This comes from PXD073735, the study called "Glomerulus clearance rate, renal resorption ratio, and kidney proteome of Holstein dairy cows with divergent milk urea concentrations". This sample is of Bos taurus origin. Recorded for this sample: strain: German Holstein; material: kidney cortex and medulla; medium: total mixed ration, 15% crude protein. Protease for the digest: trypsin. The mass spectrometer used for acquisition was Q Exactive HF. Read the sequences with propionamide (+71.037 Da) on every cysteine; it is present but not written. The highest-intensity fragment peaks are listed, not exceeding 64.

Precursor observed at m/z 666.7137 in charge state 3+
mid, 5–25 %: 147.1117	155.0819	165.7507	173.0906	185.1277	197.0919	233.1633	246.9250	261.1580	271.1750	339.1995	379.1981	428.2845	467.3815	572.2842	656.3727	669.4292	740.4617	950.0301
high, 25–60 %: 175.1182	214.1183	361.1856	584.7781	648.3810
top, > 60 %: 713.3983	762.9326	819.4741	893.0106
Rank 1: VNFLVNAAGINRDNLLVR
Certainty: 90%
Calculated mass: 1997.1170 Da
Precursor mass error: +1.1 ppm
Intensity explained: 65%
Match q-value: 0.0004
From protein: 3-oxoacyl-[acyl-carrier-protein] reductase (CBR4, A4IFA7)
Position in protein: 77-94
Precursor neutral mass: 1997.119 Da
Order not fixed by the main ion series: A7-V17
Matched peaks:
y14^2+: 762.9326
y15^2+: 819.4741
y13^2+: 713.3983
y16^2+: 893.0106
b2: 214.1183
y1: 175.1182
b3: 361.1856
int. FL-28: 233.1633
y17^2+: 950.0301
y12^2+: 656.3727
b2-17: 197.0919
int. FL: 261.1580